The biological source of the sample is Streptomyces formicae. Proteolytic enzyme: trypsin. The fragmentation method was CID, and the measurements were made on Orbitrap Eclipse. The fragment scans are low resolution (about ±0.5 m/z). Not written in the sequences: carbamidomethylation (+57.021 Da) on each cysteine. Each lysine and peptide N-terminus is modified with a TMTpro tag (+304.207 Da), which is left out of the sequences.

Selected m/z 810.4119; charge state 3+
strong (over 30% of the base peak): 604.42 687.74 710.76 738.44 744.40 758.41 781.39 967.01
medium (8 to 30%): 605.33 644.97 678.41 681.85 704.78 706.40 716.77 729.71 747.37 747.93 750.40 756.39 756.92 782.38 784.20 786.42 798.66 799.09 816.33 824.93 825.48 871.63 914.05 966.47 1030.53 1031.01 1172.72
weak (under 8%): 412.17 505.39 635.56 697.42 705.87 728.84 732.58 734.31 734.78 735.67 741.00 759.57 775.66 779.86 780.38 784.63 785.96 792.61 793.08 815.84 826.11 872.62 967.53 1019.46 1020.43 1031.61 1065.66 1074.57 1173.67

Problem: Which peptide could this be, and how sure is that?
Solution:
* TVVPGLWDTHTHPWQSTY (high)

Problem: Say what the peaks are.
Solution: 505.39 is b2 | 604.42 is b3 | 605.33 is b3 M+1 | 644.97 is b14³⁺ | 687.74 is b15³⁺ | 716.77 is b16³⁺ | 750.40 is b17³⁺ | 756.39 is b11²⁺ | 758.41 is b5 | 759.57 is b5 M+1 | 779.86 is y12²⁺ | 781.39 is y6 | 782.38 is y6 M+1 | 824.93 is b12²⁺ | 871.63 is b6 | 872.62 is b6 M+1 | 967.01 is b14²⁺ | 1019.46 is y8 | 1031.01 is b15²⁺ | 1172.72 is b8 | 1173.67 is b8 M+1

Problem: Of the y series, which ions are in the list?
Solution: y6, y8 and y12.

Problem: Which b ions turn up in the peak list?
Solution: b2, b3, b5, b6, b8, b11, b12, b14, b15, b16 and b17.

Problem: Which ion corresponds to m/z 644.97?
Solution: It is b14³⁺ at m/z 644.97: the first 14 residues (TVVPGLWDTHTHPW), charge 3+.

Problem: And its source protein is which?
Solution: TolB protein (KY5_0227c, A0A291Q171), residues 696 to 713.